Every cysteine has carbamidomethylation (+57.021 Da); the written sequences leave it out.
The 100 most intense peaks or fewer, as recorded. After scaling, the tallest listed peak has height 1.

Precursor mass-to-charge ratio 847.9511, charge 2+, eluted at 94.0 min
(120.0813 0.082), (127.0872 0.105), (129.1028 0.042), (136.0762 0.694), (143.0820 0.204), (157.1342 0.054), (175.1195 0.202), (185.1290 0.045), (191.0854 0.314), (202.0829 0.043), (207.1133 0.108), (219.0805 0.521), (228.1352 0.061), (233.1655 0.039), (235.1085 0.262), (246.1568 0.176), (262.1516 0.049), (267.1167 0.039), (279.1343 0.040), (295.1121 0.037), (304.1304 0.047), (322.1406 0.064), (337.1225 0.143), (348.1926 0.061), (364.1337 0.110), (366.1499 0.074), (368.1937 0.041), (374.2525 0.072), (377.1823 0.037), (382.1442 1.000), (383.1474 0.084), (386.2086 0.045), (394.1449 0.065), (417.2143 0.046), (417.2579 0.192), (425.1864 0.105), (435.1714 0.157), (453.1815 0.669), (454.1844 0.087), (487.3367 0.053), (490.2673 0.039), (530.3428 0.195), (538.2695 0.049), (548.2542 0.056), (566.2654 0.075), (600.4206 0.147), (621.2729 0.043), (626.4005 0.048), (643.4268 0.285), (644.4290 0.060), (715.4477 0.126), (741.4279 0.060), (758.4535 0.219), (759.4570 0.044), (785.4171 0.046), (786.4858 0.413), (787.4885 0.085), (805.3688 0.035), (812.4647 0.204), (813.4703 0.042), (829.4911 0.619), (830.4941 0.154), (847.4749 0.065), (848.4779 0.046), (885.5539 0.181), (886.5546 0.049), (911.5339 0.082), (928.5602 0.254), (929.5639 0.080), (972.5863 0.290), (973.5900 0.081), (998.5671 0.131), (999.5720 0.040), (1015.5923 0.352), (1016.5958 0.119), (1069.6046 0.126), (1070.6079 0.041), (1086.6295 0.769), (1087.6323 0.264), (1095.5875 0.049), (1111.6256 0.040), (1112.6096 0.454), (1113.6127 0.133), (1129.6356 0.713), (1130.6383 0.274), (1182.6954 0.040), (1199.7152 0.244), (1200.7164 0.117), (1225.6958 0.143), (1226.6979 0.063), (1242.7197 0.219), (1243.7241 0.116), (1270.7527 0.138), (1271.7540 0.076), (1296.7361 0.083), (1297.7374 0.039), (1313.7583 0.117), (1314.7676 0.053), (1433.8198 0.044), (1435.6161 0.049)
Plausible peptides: {"SMYAINSVADILK(+43.01)AR": "fairly confident"}
Formula: C73H123N21O23S
Theoretical neutral mass: 1693.8821 Da
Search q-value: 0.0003
Organism: Methanococcus maripaludis
Order not shown by the fragments: S1-M2
Peak assignments: 382.1442 -> b(3), 1129.6356 -> y(10), 136.0762 -> Y immonium, 453.1815 -> b(4), 829.4911 -> y(7), 219.0805 -> b(2), 1112.6096 -> y(10)-NH3, 1015.5923 -> y(9), 191.0854 -> a(2), 643.4268 -> y(5), 1130.6383 -> y(10) 13C, 235.1085 -> internal YA, 928.5602 -> y(8), 758.4535 -> y(6), 1242.7197 -> y(11), 812.4647 -> y(7)-NH3, 175.1195 -> y(1), 530.3428 -> y(4), 417.2579 -> y(3), 246.1568 -> y(2), 435.1714 -> b(4)-H2O, 830.4941 -> y(7) 13C, 1225.6958 -> y(11)-NH3, 1113.6127 -> y(10)-NH3 13C, 998.5671 -> y(9)-NH3, 1016.5958 -> y(9) 13C, 1313.7583 -> y(12), 1243.7241 -> y(11) 13C, 364.1337 -> b(3)-H2O, 207.1133 -> internal YA-CO, 425.1864 -> a(4), 454.1844 -> b(4) 13C, 383.1474 -> b(3) 13C, 1296.7361 -> y(12)-NH3, 911.5339 -> y(8)-NH3, 929.5639 -> y(8) 13C, 566.2654 -> b(5), 366.1499 -> internal MYA, 1226.6979 -> y(11)-NH3 13C, 228.1352 -> internal IN, 348.1926 -> internal YAI, 741.4279 -> y(6)-NH3, 644.4290 -> y(5) 13C, 548.2542 -> b(5)-H2O, 157.1342 -> internal AI-CO, 1314.7676 -> y(12) 13C, 538.2695 -> a(5), 626.4005 -> y(5)-NH3, 185.1290 -> internal AI, 759.4570 -> y(6) 13C, 202.0829 -> internal NS, 813.4703 -> y(7)-NH3 13C, 1111.6256 -> y(10)-H2O, 999.5720 -> y(9)-NH3 13C, 267.1167 -> internal MY-CO, 1297.7374 -> y(12)-NH3 13C, 295.1121 -> internal MY

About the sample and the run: Source organism: Methanococcus maripaludis. Sample details: strain: JJ (DSM 2067); genome: CP026606; material: cells; medium: McSe medium. The protein sample was treated with trypsin for digestion. The mass spectrometer used was Q Exactive, with HCD as the fragmentation method.